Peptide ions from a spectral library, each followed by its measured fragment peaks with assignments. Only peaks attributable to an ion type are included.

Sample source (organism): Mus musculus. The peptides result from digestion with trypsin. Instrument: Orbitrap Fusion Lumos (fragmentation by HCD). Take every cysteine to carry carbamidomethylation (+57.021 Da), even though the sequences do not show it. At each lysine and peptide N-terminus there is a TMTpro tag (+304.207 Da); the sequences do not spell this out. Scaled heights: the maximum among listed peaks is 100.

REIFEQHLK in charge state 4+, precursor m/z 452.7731
101.071 6 imm(Q)
110.071 100 imm(H)
120.081 7 imm(F)
231.162 4 b_1²⁺
305.215 39 intact tag
351.236 7 y_3²⁺
425.759 5 b_4²⁺
490.280 44 b_5²⁺
554.310 68 b_6²⁺
564.404 35 y_2
573.331 8 b_2-NH3
622.841 11 b_7²⁺
623.341 12 b_7²⁺+i
686.417 5 b_3-NH3
979.557 12 b_5
1107.610 12 b_6
ID confidence: near certain

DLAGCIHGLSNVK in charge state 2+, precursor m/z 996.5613
110.071 14 imm(H)
305.215 32 intact tag
420.241 64 b_1
451.321 84 y_1
533.325 19 b_2
550.390 24 y_2
564.797 16 b_8²⁺
604.362 37 b_3
664.433 13 y_3
730.403 18 y_11²⁺
751.465 51 y_4
793.423 30 a_5
821.414 100 b_5
906.503 20 a_6
921.571 71 y_6
934.503 63 b_6
1043.562 17 a_7
1058.629 55 y_7
1071.557 48 b_7
1128.571 51 b_8
1171.711 15 y_8
1213.670 29 a_9
1241.655 29 b_9
1388.767 18 y_10
1442.731 27 b_11
ID confidence: near certain

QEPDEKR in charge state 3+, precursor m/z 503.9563
112.087 17 imm(R-NH3)
158.092 15 y_1-NH3
175.119 99 y_1
304.214 64 y_2²⁺
368.736 94 y_3²⁺
433.273 62 b_1
474.776 100 y_5²⁺
534.322 23 a_2
562.315 97 b_2
774.394 72 b_4
948.544 23 y_5
ID confidence: near certain

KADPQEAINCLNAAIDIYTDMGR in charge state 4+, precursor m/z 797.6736
136.076 13 imm(Y)
175.119 12 y_1
275.081 8 int. NC
305.213 9 intact tag
363.181 25 y_3
462.295 78 b_3²⁺
574.850 19 b_5²⁺
579.258 18 y_5
639.371 45 b_6²⁺
674.890 100 b_7²⁺
731.432 39 b_8²⁺
742.320 26 y_6
788.453 26 b_9²⁺
855.403 29 y_7
868.467 23 b_10²⁺
923.581 17 b_3
970.430 40 y_8
1083.519 38 y_9
1154.552 24 y_10
1225.592 13 y_11
1339.632 17 y_12
ID confidence: very likely